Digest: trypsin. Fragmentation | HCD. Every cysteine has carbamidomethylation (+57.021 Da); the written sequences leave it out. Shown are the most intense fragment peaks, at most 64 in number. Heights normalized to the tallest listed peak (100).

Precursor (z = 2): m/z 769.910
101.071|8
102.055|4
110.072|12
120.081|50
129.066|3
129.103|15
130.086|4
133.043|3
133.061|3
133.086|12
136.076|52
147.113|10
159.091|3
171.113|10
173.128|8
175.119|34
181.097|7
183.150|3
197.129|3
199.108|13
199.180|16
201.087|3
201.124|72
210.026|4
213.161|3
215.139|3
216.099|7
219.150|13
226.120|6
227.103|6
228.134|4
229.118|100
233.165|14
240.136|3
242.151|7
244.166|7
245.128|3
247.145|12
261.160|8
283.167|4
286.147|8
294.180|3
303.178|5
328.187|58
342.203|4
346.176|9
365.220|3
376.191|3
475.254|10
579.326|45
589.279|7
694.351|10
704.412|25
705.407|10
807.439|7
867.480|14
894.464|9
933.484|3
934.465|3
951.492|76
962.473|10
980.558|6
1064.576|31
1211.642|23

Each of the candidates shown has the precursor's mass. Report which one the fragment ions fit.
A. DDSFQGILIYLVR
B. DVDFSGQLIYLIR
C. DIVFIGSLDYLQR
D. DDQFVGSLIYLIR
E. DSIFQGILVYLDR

C, namely DIVFIGSLDYLQR.

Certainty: fairly high
Ions assigned: immonium Q 101.071 | immonium F 120.081 | immonium Y 136.076 | int(IG) 171.113 | y1 175.119 | a2 201.124 | int(IV) 213.161 | int(VF-CO) 219.150 | b2 229.118 | int(FI-CO) 233.165 | int(LQ) 242.151 | int(VF) 247.145 | int(FI) 261.160 | y2 303.178 | b3 328.187 | b4 475.254 | y4 579.326 | y5 694.351 | y6 807.439 | y7 894.464 | y8-H2O 933.484 | y8-NH3 934.465 | y8 951.492 | y9 1064.576 | y10 1211.642